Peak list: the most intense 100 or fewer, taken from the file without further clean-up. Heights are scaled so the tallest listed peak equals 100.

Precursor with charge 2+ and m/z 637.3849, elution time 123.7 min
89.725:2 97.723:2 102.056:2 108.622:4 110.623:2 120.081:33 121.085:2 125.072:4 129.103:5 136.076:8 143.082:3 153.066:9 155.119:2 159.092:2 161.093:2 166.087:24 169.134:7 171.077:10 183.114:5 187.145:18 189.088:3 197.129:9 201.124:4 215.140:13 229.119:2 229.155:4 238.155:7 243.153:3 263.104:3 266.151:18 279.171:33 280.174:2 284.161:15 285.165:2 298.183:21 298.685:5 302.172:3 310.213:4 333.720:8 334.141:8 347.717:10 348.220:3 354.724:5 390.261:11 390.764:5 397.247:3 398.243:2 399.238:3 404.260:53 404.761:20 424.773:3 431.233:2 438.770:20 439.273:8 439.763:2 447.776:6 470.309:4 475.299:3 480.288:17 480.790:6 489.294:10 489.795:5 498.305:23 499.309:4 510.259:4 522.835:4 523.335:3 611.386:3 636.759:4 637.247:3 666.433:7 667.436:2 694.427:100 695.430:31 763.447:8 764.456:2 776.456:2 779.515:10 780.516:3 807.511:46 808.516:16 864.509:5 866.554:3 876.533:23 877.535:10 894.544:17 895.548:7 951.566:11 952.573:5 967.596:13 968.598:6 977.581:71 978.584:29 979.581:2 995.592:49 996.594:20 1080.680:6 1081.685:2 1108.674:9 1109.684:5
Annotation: 166.087 is y1 +F; 279.171 is y2 +L; 776.456 is y7; 399.238 is b3 +LRE; 498.305 is b4 +V; 298.183 is b5++ +P; 694.427 is b6 +V; 347.717 is b6++; 807.511 is b7 +L; 404.260 is b7++; 894.544 is b8 +S; 447.776 is b8++; 995.592 is b9 +T; 1108.674 is b10 +L; 876.533 is b8-H2O; 438.770 is b8-H2O++; 977.581 is b9-H2O; 489.294 is b9-H2O++; 470.309 is a4; 666.433 is a6; 779.515 is a7; 866.554 is a8; 967.596 is a9; 1080.680 is a10; 161.093 is ST-CO internal; 169.134 is VP-CO internal; 171.077 is ST-H2O internal; 183.114 is LS-H2O internal; 187.145 is TL-CO internal; 189.088 is ST internal; 197.129 is VP internal; 201.124 is LS internal; 215.140 is TL internal; 229.119 is EV internal; 284.161 is LST-H2O internal; 302.172 is LST internal; 310.213 is PVL internal; 397.247 is PVLS internal; 102.056 is immonium E; 120.081 is immonium F; 121.085 is immonium F isotope; 280.174 is y2 isotope; 285.165 is LST-H2O internal isotope; 298.685 is b5++ isotope; 348.220 is b6++ isotope; 404.761 is b7++ isotope; 439.273 is b8-H2O++ isotope; 489.795 is b9-H2O++ isotope; 499.309 is b4 isotope; 667.436 is a6 isotope; 695.430 is b6 isotope; 780.516 is a7 isotope; 808.516 is b7 isotope; 877.535 is b8-H2O isotope; 895.548 is b8 isotope; 968.598 is a9 isotope; 978.584 is b9-H2O isotope; 979.581 is b9-H2O 2nd isotope; 996.594 is b9 isotope; 1081.685 is a10 isotope; 1109.684 is b10 isotope
Ranking:
  LREVPVLSTLF (99%)
Modified residues: none
Chemical formula: C60H100N14O16
Calculated mass: 1272.7442 Da
Precursor mass error: +8.7 ppm
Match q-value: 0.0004
From protein: Vitellogenin (NEMVEDRAFT_v1g205229, A7S177)
Protein's organism: Nematostella vectensis
Precursor neutral mass: 1272.755 Da
Termini: one end was not made by the enzyme

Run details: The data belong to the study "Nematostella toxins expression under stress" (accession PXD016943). Source organism: Nematostella vectensis. Conditions of this sample: material: whole polyps (3 females pooled); strain: North Carolina population; treatment: control (20 °C, normal conditions). The proteins had been digested by trypsin. Instrument = Q Exactive; fragmentation = HCD.